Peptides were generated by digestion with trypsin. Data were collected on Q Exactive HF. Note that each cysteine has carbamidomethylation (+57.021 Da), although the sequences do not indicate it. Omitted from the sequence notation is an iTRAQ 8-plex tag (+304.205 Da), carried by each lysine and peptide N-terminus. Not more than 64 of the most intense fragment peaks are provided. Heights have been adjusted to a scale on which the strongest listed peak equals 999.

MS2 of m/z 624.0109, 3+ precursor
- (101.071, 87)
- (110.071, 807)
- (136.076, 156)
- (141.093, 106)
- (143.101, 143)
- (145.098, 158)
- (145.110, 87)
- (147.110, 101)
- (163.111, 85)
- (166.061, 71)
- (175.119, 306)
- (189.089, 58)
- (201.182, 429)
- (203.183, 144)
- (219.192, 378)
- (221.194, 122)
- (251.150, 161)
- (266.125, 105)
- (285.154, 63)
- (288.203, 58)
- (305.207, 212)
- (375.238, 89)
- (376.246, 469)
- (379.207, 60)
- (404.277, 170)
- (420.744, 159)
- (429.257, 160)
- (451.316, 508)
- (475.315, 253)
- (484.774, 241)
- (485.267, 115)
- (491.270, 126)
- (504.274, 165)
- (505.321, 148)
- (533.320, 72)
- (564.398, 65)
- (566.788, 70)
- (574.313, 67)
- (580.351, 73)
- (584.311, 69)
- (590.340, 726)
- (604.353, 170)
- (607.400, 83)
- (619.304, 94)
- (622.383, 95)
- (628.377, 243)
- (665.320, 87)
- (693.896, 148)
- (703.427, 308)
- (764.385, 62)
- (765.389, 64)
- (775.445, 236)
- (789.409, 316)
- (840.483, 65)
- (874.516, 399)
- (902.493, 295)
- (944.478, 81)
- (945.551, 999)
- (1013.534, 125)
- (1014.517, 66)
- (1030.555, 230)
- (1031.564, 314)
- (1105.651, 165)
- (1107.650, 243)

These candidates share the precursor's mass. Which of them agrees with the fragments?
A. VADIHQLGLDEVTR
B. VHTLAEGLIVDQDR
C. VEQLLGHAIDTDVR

Candidate A. Compare the matched b and y ions: 15 for A, 2 for B and 4 for C.

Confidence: high, 99%
Labelled peaks: 101.071 -> imm Q, 110.071 -> imm H, 175.119 -> y1, 375.238 -> y3, 379.207 -> int. IHQ, 404.277 -> b1, 420.744 -> b5(2+), 475.315 -> b2, 484.774 -> b6(2+), 504.274 -> y4, 584.311 -> y10(2+), 590.340 -> b3, 619.304 -> y5, 703.427 -> b4, 789.409 -> y7, 840.483 -> b5, 902.493 -> y8, 1013.534 -> y9-NH3, 1030.555 -> y9